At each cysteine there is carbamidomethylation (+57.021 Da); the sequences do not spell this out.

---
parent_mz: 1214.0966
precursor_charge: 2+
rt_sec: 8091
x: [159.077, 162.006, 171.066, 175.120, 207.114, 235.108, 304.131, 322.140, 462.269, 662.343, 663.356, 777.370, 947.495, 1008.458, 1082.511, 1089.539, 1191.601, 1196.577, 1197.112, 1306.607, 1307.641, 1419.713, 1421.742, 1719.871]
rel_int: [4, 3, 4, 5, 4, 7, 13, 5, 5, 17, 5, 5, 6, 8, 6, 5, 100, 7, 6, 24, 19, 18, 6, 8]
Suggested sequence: YASVSAESNVLDPFGLDAESVTR
Confidence: 0.90
Mods: none | Formula: C105H163N27O39 | Precursor error: +7.6 ppm | Backbone bonds with an ion: 11 of 22 | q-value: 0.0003 | Protein: SSD domain-containing protein (THAPSDRAFT_21161, B8BTM9) | Neutral mass: 2426.179 Da | Stretches of unproven order: Y1-A2, V4-E7, S8-V10, P13-F14, G15-L16, A18-E19, S20-T22
Peak identities:
  159.077 AS internal
  175.120 y1
  207.114 a2
  235.108 b2
  304.131 b3-H2O
  322.140 b3
  462.269 y4
  662.343 y6
  777.370 y7
  947.495 y9
  1008.458 b10
  1191.601 y11
  1306.607 y12
  1419.713 y13
  1719.871 y16

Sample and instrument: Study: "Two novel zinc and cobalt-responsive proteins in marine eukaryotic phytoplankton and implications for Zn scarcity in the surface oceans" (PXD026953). Log-phase biomass pooled from duplicate cultures; SDS/HEPES lysis, DTT/iodoacetamide, magnetic bead (SP3-like) cleanup, overnight trypsin digestion; reverse-phase LC-MS/MS on a Q Exactive, technical triplicate injections, spectral counting. Digestion: trypsin. Mass spectrometer used: Q Exactive.